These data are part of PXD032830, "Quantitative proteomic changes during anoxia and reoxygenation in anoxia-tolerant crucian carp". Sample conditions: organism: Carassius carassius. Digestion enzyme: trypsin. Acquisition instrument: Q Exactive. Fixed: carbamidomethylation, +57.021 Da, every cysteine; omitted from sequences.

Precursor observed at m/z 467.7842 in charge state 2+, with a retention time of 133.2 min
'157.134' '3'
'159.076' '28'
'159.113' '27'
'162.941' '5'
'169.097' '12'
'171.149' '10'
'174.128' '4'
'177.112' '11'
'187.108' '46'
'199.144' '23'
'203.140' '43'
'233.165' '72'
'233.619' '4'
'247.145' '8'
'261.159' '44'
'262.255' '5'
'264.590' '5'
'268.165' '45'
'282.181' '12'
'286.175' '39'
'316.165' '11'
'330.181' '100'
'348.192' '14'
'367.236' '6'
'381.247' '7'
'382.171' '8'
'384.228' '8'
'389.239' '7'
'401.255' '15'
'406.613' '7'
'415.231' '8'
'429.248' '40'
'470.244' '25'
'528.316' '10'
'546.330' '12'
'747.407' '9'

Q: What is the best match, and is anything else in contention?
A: FLSVVVSAL, probability 98%

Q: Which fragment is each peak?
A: {"330.181": "b3-18", "233.165": "a2", "187.108": "internal SV", "268.165": "internal SVV-18", "261.159": "b2", "203.140": "y2", "429.248": "b4-18", "286.175": "internal SVV", "159.076": "internal SA", "159.113": "internal SV-28", "199.144": "internal VV", "348.192": "b3", "546.330": "b5", "169.097": "internal SV-18", "171.149": "internal VV-28", "528.316": "b5-18", "389.239": "y4"}

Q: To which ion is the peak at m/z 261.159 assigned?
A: The ion b2 accounts for m/z 261.159: the first 2 residues (FL), charge 1+.

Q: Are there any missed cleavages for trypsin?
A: None present.

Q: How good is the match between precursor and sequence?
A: With a calculated m/z of 467.7840, the error comes to +0.4 ppm.